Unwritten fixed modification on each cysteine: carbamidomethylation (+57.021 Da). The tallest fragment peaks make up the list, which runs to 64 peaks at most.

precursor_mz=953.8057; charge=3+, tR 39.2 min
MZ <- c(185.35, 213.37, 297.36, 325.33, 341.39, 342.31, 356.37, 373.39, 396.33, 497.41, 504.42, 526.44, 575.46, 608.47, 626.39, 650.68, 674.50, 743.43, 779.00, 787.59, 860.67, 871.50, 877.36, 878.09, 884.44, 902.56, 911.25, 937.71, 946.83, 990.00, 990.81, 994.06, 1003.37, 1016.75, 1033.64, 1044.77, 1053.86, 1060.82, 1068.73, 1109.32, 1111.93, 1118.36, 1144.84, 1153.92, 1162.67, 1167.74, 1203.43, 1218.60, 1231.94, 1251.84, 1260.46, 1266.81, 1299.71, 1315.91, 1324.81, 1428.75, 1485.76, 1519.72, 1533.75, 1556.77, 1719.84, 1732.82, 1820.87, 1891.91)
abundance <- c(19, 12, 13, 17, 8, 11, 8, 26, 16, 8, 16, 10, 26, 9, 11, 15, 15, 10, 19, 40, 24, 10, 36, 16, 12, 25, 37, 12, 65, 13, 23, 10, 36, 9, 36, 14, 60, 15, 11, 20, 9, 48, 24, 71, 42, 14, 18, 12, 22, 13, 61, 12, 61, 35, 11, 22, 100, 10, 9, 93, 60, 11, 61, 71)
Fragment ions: y3 +PTR at 373.39; y4 +M at 504.42; y5 +A at 575.46; y6 +V at 674.50; y7 +L at 787.59; y8 +D at 902.56; y9 +M at 1033.64; y10 +E at 1162.67; y11 +H at 1299.71; y11^2 at 650.68; y12 +E at 1428.75; y13 +G at 1485.76; y13^2 at 743.43; y14 +A at 1556.77; y14^2 at 779.00; y15 +Y at 1719.84; y15^2 at 860.67; y16 +T at 1820.87; y16^2 at 911.25; y17 +A at 1891.91; y17^2 at 946.83; y18^2 +I at 1003.37; y19^2 +T at 1053.86; y20^2 +E at 1118.36; y21^2 +A at 1153.92; y22^2 +V at 1203.43; y23^2 +G at 1231.94; y24^2 +G at 1260.46; b2 +VL at 213.37; b3 +Q at 341.39; y17-H2O^2 at 937.71; y18-H2O^2 at 994.06; y19-H2O^2 at 1044.77; y20-H2O^2 at 1109.32; y21-H2O^2 at 1144.84; b7-NH3 at 608.47; a6 at 526.44
Proposed sequence: VLQGGVAETIATYAGEHEMDLVAMPTR
Chance of being right: 99%
Formula: C123H199N33O41S2; Calculated mass: 2858.3943 Da; Error: +0.4 ppm

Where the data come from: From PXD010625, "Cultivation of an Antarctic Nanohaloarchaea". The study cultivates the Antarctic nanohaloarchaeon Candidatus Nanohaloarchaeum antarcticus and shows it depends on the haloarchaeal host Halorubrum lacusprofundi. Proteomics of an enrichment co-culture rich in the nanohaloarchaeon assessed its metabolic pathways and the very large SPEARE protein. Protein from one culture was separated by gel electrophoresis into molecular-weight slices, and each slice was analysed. Sample conditions: run type: fraction series; organism: Candidatus Nanohaloarchaeum antarcticus with Halorubrum lacusprofundi (enrichment co-culture); material: cells (whole cell protein extract); extract: SDS-PAGE gel slice, in-gel trypsin digest; fraction: gel slice below 52 kDa. Protein digestion was performed with trypsin. The instrument used was Orbitrap Fusion Lumos. The fragment scans are low resolution (about ±0.5 m/z).